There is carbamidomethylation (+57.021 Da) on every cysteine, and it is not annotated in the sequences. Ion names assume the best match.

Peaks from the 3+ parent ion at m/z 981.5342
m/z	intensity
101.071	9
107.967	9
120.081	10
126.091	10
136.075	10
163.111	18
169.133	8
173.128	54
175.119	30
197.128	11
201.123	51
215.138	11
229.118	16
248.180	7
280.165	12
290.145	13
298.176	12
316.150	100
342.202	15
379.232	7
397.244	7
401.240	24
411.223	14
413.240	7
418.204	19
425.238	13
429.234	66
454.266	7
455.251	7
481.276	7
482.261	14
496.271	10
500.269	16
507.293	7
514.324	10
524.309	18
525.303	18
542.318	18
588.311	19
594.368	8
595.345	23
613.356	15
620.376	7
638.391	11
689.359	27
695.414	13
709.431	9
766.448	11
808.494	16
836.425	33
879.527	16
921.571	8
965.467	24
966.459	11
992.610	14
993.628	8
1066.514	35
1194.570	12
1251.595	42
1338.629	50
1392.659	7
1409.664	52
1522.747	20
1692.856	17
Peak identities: 175.12 -> y1+ +R; 290.15 -> y2+ +D; 418.20 -> y3+ +Q; 588.31 -> y4+ +K[+42.0106]; 689.36 -> y5+ +T; 836.43 -> y6+ +F; 965.47 -> y7+ +E; 1066.51 -> y8+ +T; 1194.57 -> y9+ +Q; 1251.60 -> y10+ +G; 1338.63 -> y11+ +S; 1409.66 -> y12+ +A; 1522.75 -> y13+ +I; 1692.86 -> y15+ +GL; 201.12 -> b2+ +TV; 316.15 -> b3+ +D; 429.23 -> b4+ +L; 542.32 -> b5+ +I; 613.36 -> b6+ +A; 411.22 -> b4-H2O+; 524.31 -> b5-H2O+; 595.35 -> b6-H2O+; 173.13 -> a2+; 401.24 -> a4+; 514.32 -> a5+; 169.13 -> internal PV-CO; 197.13 -> internal PV; 229.12 -> internal DL; 280.17 -> internal PVT-H2O; 298.18 -> internal PVT; 342.20 -> internal DLI; 397.24 -> internal PVTV; 413.24 -> internal DLIA; 454.27 -> internal PVTVG; 525.30 -> internal PVTVGA; 101.07 -> Q immonium; 120.08 -> F immonium; 126.09 -> K(ac)-NH3 immonium
Peptide: TVDLIAPVTVGALGLIASGQTEFTK[+42.0106]QDR
Confidence in the match: 99%
Chemical formula: C130H216N34O43 | Mass error: +1.6 ppm | Share of listed intensity explained: 77% | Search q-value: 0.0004 | Taxon: Streptomyces coelicolor | Precursor neutral mass: 2941.581 Da

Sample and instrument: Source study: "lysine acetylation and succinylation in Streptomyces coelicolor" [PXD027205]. Sample species: Streptomyces coelicolor. Conditions of this sample: strain: M145; material: mycelium cells; medium: TSB with 50 mM glucose; time: log phase, 2 days. Protein digestion was performed with trypsin. Measured on Q Exactive HF-X (HCD).